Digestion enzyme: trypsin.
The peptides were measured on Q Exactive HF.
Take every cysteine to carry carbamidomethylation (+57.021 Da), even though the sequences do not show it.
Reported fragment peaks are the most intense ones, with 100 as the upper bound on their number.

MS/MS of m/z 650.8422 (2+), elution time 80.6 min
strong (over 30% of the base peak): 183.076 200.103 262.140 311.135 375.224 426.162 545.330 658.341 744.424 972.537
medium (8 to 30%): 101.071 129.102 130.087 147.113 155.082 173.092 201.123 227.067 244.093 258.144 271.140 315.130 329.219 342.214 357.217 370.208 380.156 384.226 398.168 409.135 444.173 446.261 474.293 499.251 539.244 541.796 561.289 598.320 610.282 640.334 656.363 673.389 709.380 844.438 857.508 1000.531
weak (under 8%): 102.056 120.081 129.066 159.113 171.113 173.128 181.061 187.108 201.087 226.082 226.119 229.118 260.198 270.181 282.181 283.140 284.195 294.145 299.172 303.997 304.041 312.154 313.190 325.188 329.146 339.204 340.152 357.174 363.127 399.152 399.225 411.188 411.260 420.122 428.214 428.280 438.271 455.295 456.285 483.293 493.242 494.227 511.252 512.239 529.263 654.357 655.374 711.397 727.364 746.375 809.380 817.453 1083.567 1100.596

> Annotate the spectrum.
147.113 (y(1) +K) | 262.140 (y(2) +D) | 375.224 (y(3) +L) | 474.293 (y(4) +V) | 545.330 (y(5) +A) | 673.389 (y(6) +Q) | 744.424 (y(7) +A) | 857.508 (y(8) +I) | 972.537 (y(9) +D) | 1100.596 (y(10) +Q) | 201.087 (b(2) +EA) | 329.146 (b(3) +Q) | 444.173 (b(4) +D) | 129.102 (y(1)-H2O) | 130.087 (y(1)-NH3) | 357.217 (y(3)-H2O) | 456.285 (y(4)-H2O) | 655.374 (y(6)-H2O) | 656.363 (y(6)-NH3) | 1083.567 (y(10)-NH3) | 541.796 (y(10)-H2O^2) | 183.076 (b(2)-H2O) | 311.135 (b(3)-H2O) | 426.162 (b(4)-H2O) | 539.244 (b(5)-H2O) | 610.282 (b(6)-H2O) | 809.380 (b(8)-H2O) | 102.056 (a(1)) | 173.092 (a(2)) | 171.113 (internal AV) | 200.103 (internal AQ) | 201.123 (internal DI-CO) | 229.118 (internal DI) | 244.093 (internal QD) | 271.140 (internal AQA) | 284.195 (internal AVL) | 299.172 (internal QAV) | 313.190 (internal IAQ) | 315.130 (internal AQD) | 370.208 (internal AQAV) | 384.226 (internal IAQA) | 399.225 (internal AVLD) | 428.214 (internal AQDI) | 101.071 (immonium Q)

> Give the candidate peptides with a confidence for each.
EAQDIAQAVLDK, confident, 99%

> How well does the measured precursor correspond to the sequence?
The expected m/z is 650.8408, making the error +2.2 ppm.

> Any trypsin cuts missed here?
It has none.